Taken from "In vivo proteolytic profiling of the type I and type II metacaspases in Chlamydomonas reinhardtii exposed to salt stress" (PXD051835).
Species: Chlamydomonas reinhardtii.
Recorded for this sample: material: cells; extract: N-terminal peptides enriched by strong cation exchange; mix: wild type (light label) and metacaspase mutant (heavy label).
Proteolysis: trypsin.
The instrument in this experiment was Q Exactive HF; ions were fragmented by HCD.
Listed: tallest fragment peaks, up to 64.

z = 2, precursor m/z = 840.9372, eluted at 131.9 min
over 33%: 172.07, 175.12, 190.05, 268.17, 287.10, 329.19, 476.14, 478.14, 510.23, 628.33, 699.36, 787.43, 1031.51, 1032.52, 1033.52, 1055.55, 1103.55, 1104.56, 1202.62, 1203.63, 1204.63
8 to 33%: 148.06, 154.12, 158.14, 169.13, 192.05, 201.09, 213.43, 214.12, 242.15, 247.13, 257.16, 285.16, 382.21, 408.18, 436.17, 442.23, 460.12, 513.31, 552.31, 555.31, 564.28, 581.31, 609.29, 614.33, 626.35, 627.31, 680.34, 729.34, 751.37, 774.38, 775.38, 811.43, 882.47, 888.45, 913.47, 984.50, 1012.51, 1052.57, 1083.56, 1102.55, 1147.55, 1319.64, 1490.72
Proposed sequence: QVQNGVAAALDGEVPGR - 90%
Precursor error: +0.4 ppm
Share of listed intensity explained: 19%
Cleavages seen: 7 of 16
Neutral mass: 1679.860 Da
Order not fixed by the main ion series: Q1-V6, A9-L10, G12-V14, P15-G16
Matched peaks: [(175.12, "y1"), (329.19, "y3"), (510.23, "b5-NH3"), (609.29, "b6-NH3"), (614.33, "y6"), (680.34, "b7-NH3"), (729.34, "y7"), (751.37, "b8-NH3"), (913.47, "y9"), (984.50, "y10"), (1055.55, "y11")]